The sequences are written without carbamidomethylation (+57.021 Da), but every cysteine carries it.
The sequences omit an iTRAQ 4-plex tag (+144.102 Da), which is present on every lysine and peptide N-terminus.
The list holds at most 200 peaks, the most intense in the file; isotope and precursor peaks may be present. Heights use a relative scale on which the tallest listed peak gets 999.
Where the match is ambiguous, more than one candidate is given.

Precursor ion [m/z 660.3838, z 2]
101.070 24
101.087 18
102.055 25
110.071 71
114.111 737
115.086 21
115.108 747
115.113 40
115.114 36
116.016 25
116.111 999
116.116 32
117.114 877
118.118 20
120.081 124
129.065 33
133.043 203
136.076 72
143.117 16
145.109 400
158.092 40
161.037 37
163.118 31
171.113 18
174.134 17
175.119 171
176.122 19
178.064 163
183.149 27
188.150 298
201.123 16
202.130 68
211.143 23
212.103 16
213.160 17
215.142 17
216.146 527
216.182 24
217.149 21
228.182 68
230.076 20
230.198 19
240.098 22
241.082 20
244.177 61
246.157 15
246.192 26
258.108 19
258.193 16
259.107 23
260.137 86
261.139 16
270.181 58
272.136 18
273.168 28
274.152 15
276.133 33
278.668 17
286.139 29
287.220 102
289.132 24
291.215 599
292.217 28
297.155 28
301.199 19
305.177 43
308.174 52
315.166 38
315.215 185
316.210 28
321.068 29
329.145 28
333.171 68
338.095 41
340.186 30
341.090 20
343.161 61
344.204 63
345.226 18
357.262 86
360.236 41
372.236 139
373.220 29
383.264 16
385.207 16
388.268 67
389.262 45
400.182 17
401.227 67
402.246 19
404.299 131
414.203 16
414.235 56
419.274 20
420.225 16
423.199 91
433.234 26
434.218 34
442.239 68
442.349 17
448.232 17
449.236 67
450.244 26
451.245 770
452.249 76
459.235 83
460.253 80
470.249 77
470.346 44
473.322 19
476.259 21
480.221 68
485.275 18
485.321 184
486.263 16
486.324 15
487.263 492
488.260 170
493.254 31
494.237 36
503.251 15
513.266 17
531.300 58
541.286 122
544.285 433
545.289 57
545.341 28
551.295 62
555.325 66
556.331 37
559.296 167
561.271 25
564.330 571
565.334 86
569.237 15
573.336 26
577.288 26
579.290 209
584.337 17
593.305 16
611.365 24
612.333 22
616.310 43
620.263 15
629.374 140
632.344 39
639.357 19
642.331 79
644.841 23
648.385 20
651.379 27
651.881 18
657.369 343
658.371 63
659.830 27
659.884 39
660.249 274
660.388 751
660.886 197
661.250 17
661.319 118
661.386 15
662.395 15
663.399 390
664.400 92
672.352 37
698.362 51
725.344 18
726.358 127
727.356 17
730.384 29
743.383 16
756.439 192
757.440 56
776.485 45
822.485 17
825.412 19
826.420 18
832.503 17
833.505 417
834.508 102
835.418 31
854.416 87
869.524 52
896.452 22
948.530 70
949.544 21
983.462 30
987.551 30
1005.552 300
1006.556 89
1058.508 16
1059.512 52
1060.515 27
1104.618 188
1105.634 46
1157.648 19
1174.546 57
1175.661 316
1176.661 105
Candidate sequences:
1) AVGDGIVLCK | very high, 99%
Monoisotopic mass: 1318.7522 Da; Error: +0.6 ppm; Explained intensity: 65%; Bonds covered: 9 of 9; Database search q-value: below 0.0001; Observed mass: 1318.753 Da; Stretches of unproven order: none
Fragment matches: {"114.111": "tag reporter", "115.108": "tag reporter", "115.113": "tag reporter", "115.114": "tag reporter", "116.111": "tag reporter", "116.116": "tag reporter", "117.114": "tag reporter", "118.118": "tag reporter iso1", "133.043": "imm(C(cam))", "143.117": "GI-28 internal", "145.109": "tag ion", "171.113": "GI internal", "188.150": "a1", "213.160": "IV internal", "216.146": "b1", "217.149": "b1 iso1", "230.076": "GDG internal", "270.181": "GIV internal", "286.139": "DGI internal", "287.220": "a2", "291.215": "y1", "292.217": "y1 iso1", "315.215": "b2", "329.145": "VGDG internal", "343.161": "GDGI internal", "372.236": "b3", "383.264": "GIVL internal", "385.207": "DGIV internal", "433.234": "y2-18", "434.218": "y2-17", "451.245": "y2", "452.249": "y2 iso1", "487.263": "b4", "544.285": "b5", "545.289": "b5 iso1", "564.330": "y3", "565.334": "y3 iso1", "629.374": "a6", "639.357": "b6-18", "651.379": "parent-18^2+", "651.881": "parent-18^2+ iso1", "657.369": "b6", "658.371": "b6 iso1", "660.388": "parent^2+", "660.886": "parent^2+ iso1", "661.386": "parent^2+ iso2", "663.399": "y4", "664.400": "y4 iso1", "756.439": "b7", "757.440": "b7 iso1", "776.485": "y5", "833.505": "y6", "834.508": "y6 iso1", "869.524": "b8", "948.530": "y7", "987.551": "y8-18", "1005.552": "y8", "1006.556": "y8 iso1", "1104.618": "y9"}

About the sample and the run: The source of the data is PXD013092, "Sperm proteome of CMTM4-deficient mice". The biological source of the sample is Mus musculus. Proteins were digested with trypsin. MS used: Q Exactive.